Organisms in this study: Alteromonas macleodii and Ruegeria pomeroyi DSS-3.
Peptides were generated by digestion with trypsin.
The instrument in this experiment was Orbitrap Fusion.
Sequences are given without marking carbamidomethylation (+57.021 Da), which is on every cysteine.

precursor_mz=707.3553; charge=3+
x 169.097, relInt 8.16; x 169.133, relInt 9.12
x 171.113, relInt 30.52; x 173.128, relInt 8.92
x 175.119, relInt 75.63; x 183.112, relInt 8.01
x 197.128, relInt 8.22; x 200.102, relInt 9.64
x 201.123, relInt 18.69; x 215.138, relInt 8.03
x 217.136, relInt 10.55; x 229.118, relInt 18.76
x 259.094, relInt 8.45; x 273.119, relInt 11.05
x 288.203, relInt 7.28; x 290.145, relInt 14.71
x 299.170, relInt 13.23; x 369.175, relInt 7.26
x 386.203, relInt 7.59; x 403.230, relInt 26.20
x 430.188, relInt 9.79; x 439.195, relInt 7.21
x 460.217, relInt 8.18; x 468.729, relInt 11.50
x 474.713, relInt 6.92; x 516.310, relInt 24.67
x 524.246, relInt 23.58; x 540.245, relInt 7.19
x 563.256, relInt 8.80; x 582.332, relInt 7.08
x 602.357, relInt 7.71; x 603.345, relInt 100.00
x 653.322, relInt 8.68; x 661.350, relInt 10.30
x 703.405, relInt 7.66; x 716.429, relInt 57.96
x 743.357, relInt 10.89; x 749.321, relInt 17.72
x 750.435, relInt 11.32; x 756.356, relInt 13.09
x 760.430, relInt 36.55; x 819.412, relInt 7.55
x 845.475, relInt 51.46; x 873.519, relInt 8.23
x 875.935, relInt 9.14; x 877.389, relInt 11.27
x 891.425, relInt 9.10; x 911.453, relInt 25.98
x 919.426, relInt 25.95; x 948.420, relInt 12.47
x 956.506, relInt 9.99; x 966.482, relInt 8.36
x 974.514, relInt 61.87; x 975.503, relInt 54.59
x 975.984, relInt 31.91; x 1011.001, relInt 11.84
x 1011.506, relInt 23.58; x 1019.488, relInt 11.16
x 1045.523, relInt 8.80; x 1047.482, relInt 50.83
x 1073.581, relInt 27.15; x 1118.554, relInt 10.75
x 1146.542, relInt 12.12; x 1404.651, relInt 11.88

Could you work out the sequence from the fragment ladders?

Neutral mass 2119.044 Da (precursor m/z 707.3553, 3+).

For the y series, read from the C-terminus and start from water plus a proton (19.018):
y1 175.119: +156.101 = R
y2 290.145: +115.026 = D
y3 403.230: +113.085 = L/I
y4 516.310: +113.080 = L/I
y5 603.345: +87.035 = S
y6 716.429: +113.084 = L/I
y7 845.475: +129.046 = E
y8 974.514: +129.039 = E
y9 1073.581: +99.067 = V
Spacing between the final y ion and MH+: 1046.47 = an unresolved gap

Stepping through the b ions from the N-terminus, beginning from a proton (1.007):
b2 171.113: +170.106 = possibly A + V, or G + L/I (order not shown)
b3 299.170: +128.057 = Q
b? 756.356: +457.186 = an unresolved gap
b? 919.426: +163.070 = Y
b? 1047.482: +128.056 = Q
b? 1146.542: +99.060 = V

The steps fix [170.106]Q[457.186]YQVEELSLLDR, where a mass stands for residues that they leave open. Read L as L or I.

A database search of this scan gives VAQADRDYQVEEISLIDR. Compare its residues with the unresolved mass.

The gap of 170.106 is VA, calculated 170.106.
The gap of 457.186 is ADRD, calculated 457.192.
Whole peptide: calculated 2119.055 Da, measured 2119.044.

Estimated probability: 99%
Peak identities: {"171.113": "b2", "173.128": "int. IS-28", "175.119": "y1", "183.112": "int. IS-18", "200.102": "int. AQ", "201.123": "int. IS", "229.118": "int. VE", "259.094": "int. EE", "273.119": "y2-17", "290.145": "y2", "299.170": "b3", "386.203": "y3-17", "403.230": "y3", "460.217": "b8(2+)", "516.310": "y4", "524.246": "b9(2+)", "563.256": "int. RDYQ", "603.345": "y5", "716.429": "y6", "756.356": "b7", "845.475": "y7", "875.935": "y14(2+)", "891.425": "a8", "911.453": "y15(2+)", "919.426": "b8", "956.506": "y8-18", "966.482": "y16-18(2+)", "974.514": "y8", "1011.001": "y17(2+)", "1011.506": "y17(2+) 13C", "1019.488": "a9", "1047.482": "b9", "1073.581": "y9", "1118.554": "a10", "1146.542": "b10"}